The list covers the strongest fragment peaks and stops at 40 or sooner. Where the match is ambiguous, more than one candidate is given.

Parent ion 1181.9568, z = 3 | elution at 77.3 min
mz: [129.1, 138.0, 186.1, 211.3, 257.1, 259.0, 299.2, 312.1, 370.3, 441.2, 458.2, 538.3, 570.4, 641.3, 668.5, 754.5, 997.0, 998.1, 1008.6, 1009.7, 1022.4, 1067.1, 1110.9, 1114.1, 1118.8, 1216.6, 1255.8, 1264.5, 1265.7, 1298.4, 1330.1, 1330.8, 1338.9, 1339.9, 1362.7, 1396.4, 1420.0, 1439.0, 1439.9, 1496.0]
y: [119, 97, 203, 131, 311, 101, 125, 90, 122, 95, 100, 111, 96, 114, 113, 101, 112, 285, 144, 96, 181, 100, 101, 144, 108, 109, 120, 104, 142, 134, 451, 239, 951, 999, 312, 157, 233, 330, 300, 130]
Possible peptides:
* ANAIGQISLPAGSQAEINQGLWNSGPREPEIVVK - 60%
Ions assigned: 458.2: y4 | 1118.8: y20^2 | 1338.9: y25^2 | 1439.0: y27^2 +SL | 186.1: b2 +AN | 257.1: b3 +A | 370.3: b4 +I | 668.5: b7 +GQI | 1110.9: b22^2 | 570.4: y5-NH3 | 538.3: b6-NH3 | 1362.7: b15-NH3 | 129.1: y1-H2O or b3^2 | 1008.6: b21-H2O^2 or a11 | 1330.1: y25-H2O^2 or y25-NH3^2

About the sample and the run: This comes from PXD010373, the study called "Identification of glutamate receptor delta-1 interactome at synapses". The sample was taken from Mus musculus. Sample details: strain: Swiss; material: brain synaptic membrane fraction; time: postnatal day 15; extract: immunoprecipitation, on-bead tryptic digest. Protein digestion was performed with trypsin. Instrument: Orbitrap Fusion Lumos (fragmentation by HCD). Low-resolution MS/MS; allow 0.5 m/z on fragment masses.